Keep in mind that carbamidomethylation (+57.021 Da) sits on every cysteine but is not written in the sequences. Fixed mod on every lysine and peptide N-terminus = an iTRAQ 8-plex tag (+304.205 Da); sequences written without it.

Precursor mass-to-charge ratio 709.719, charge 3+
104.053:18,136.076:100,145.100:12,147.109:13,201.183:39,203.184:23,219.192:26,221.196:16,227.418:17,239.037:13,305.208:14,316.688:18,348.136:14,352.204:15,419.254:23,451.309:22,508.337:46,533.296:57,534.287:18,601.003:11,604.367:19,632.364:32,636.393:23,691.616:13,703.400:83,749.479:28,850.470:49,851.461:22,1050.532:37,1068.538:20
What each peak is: 104.053 is M immonium; 136.076 is Y immonium; 419.254 is b1+; 508.337 is y2+; 533.296 is b2+; 604.367 is a3+; 632.364 is b3+; 636.393 is y3+; 703.400 is b4+; 749.479 is y4+; 850.470 is b5+; 1050.532 is b7-H2O+; 1068.538 is b7+
Putative peptide: NNVAFMSYFLQGK (0.99)
Modifications: only the fixed ones
Molecular formula: C84[13C]14H151N23[15N]2O25S
Theoretical neutral mass: 2126.1444 Da
Matched intensity: 64%
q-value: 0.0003
Order not fixed by the main ion series: M6-S7, Y8-F9, G12-K13

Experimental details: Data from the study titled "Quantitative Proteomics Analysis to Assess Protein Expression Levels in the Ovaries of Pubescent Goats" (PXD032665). The sample comes from Capra hircus. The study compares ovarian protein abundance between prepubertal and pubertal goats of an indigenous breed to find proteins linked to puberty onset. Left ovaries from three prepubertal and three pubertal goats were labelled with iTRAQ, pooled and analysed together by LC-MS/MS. Recorded for this sample: strain: Anhui white goat; material: ovary; itraq mix: prepubertal and pubertal ovaries. Peptides were produced with trypsin as the protease. MS instrument: Q Exactive HF.